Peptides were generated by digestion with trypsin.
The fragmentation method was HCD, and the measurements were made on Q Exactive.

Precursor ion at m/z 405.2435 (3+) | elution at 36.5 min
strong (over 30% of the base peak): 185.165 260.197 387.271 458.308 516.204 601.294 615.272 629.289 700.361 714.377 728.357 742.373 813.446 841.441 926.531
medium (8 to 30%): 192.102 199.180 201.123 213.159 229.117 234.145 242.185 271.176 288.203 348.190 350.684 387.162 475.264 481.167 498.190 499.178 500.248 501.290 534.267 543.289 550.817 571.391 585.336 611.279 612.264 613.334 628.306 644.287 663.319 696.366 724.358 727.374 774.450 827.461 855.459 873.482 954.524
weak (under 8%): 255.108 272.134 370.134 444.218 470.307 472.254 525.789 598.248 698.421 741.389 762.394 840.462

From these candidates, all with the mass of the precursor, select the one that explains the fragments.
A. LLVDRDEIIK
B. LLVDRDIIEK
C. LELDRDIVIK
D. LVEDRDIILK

Select D (LVEDRDIILK). b and y ions matched: 4 for A, 1 for B, 5 for C and 8 for D.

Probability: 0.99
Fragment assignments: 185.165: a(2) | 213.159: b(2) | 242.185: y(2)-H2O | 260.197: y(2) | 387.162: internal-DRD | 500.248: internal-VEDR | 501.290: y(8)²⁺ | 516.204: internal-EDRD | 550.817: y(9)²⁺ | 585.336: a(5) | 613.334: b(5) | 700.361: a(6) | 728.357: b(6) | 813.446: a(7) | 841.441: b(7) | 926.531: a(8) | 954.524: b(8)